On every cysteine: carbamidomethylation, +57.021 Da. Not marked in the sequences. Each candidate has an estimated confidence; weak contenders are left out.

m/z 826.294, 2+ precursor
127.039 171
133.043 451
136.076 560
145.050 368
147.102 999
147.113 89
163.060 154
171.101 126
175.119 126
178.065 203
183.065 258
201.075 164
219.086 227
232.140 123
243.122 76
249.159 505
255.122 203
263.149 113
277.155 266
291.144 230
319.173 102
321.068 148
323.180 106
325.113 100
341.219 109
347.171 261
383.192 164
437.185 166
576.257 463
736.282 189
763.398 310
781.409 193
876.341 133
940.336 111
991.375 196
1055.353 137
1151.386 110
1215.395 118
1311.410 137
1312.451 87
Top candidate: YLCCN[Deamidated]GM[Oxidation]CPCSGR, 99%
Modifications: deamidation on N5 and oxidation on M7 | Chemical formula: C62H98N20O23S5 | Bonds covered: 9 of 12 | Source protein: Uncharacterized protein (CHLRE_17g727400v5, A0A2K3CQQ5) | Location: 62-74 | Protein's organism: Chlamydomonas reinhardtii | Order not fixed by the main ion series: Y1-L2, G6-M7, P9-C10
Explained peaks:
m/z 133.043: imm C(cam)
m/z 136.076: imm Y
m/z 175.119: y1
m/z 232.140: y2
m/z 249.159: a2
m/z 277.155: b2
m/z 319.173: y3
m/z 437.185: b3
m/z 576.257: y5
m/z 736.282: y6
m/z 876.341: y8-CH4SO
m/z 940.336: y8
m/z 991.375: y9-CH4SO
m/z 1055.353: y9
m/z 1215.395: y10

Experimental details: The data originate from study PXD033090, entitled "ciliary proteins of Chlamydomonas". Organism of origin: Chlamydomonas reinhardtii. Sample conditions: strain: 21gr (CC-1690, mt+); genotype: wild type; material: cilia. Proteins were proteolysed with trypsin. The fragmentation method was HCD, and the measurements were made on Q Exactive HF.